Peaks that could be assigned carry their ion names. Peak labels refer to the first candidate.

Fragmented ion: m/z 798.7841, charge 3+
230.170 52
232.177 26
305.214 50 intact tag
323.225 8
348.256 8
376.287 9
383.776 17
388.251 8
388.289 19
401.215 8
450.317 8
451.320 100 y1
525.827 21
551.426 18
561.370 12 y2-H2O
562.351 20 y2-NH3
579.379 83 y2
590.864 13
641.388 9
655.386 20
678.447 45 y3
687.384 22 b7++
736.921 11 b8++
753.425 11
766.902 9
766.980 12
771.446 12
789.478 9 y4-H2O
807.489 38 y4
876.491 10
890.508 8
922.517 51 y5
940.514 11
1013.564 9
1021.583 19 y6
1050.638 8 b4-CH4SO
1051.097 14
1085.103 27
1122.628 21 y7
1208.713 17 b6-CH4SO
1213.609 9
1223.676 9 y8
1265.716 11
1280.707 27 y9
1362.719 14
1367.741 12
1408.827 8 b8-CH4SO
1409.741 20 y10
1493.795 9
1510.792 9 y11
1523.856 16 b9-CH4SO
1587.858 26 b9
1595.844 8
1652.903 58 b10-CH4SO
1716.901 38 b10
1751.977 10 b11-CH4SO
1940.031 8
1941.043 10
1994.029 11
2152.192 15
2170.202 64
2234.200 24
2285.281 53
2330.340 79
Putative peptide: (+304.21)-M(+15.99)K(+304.21)TEGTTVDEVQK(+304.21), 99%
Modifications: a TMTpro tag on the N-terminus, oxidation on M1, a TMTpro tag on K2 and a TMTpro tag on K13 | Chemical formula: C84[13C]21H179N19[15N]6O34S | Theoretical neutral mass: 2393.3294 Da | Precursor mass error: +0.5 ppm | Share of listed intensity explained: 51% | Species: Mus musculus | Neutral mass: 2393.330 Da

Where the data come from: Sample: Mus musculus. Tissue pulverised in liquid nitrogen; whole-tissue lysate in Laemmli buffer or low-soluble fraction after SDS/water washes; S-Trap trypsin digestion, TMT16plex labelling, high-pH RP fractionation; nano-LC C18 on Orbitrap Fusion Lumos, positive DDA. Conditions of this sample: strain: C57BL/6J; genotype: wild type; mixed in run: ages 6, 15, 24 and 30 months. Proteins were subjected to digestion with trypsin. Measurements were performed with Orbitrap Fusion Lumos as the instrument.